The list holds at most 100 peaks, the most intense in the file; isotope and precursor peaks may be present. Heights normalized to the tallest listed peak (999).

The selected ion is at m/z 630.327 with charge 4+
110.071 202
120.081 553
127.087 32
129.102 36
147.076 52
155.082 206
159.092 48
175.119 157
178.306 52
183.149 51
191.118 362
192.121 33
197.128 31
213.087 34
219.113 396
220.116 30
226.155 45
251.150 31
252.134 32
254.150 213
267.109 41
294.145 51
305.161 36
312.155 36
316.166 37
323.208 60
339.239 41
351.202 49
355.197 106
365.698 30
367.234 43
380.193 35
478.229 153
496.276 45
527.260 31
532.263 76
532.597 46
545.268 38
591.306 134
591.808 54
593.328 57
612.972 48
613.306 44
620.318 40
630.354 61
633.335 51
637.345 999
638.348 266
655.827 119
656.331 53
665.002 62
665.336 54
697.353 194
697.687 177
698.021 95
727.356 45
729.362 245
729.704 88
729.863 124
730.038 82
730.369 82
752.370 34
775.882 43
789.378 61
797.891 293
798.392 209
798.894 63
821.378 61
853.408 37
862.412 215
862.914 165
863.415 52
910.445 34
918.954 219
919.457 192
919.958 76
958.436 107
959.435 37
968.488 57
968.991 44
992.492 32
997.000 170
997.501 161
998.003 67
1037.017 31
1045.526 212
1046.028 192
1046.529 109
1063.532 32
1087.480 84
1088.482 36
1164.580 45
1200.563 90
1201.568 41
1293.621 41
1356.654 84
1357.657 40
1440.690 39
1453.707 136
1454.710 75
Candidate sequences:
1. FALPPGVLEHFETATRDPAFFR | 99%
Chemical formula: C119H172N30O31
Backbone bonds with an ion: 13 of 21
Neutral mass: 2517.279 Da
Interpreted peaks:
mz,ion
110.071,imm H
120.081,imm F
127.087,internal PG-CO
155.082,internal PG
175.119,y1
191.118,a2
192.121,a2 13C
213.087,internal DP
219.113,b2
220.116,b2 13C
252.134,internal PPG
254.150,internal PGV
267.109,internal EH
305.161,y2-NH3
316.166,internal PAF
351.202,internal PPGV
367.234,internal PGVL
380.193,internal LEH
496.276,internal PGVLE
527.260,internal LEHF
532.263,y13 3+
532.597,y13 3+ 13C
591.306,y10 2+
591.808,y10 2+ 13C
593.328,internal PPGVLE
612.972,y15 3+
613.306,y15 3+ 13C
620.318,y5-NH3
633.335,internal PGVLEH
637.345,y5
638.348,y5 13C
655.827,y11 2+
656.331,y11 2+ 13C
665.002,y17 3+
665.336,y17 3+ 13C
697.353,y18 3+
697.687,y18 3+ 13C
698.021,y18 3+ 13C2
729.362,y12 2+
729.863,y12 2+ 13C
730.369,y12 2+ 13C2
752.370,y6
789.378,y13-NH3 2+
797.891,y13 2+
798.392,y13 2+ 13C
798.894,y13 2+ 13C2
853.408,y14-H2O 2+
862.412,y14 2+
862.914,y14 2+ 13C
863.415,y14 2+ 13C2
910.445,y15-NH3 2+
918.954,y15 2+
919.457,y15 2+ 13C
919.958,y15 2+ 13C2
968.488,y16 2+
968.991,y16 2+ 13C
992.492,y8-NH3
997.000,y17 2+
997.501,y17 2+ 13C
998.003,y17 2+ 13C2
1037.017,y18-NH3 2+
1045.526,y18 2+
1046.028,y18 2+ 13C
1046.529,y18 2+ 13C2
1063.532,y9-NH3
1164.580,y10-NH3
1293.621,y11-NH3
1440.690,y12-NH3

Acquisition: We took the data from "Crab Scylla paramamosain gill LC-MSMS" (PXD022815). Sample source (organism): Scylla paramamosain. Enzyme used for proteolysis: trypsin. The instrument in this experiment was Orbitrap Fusion Lumos; ions were fragmented by HCD.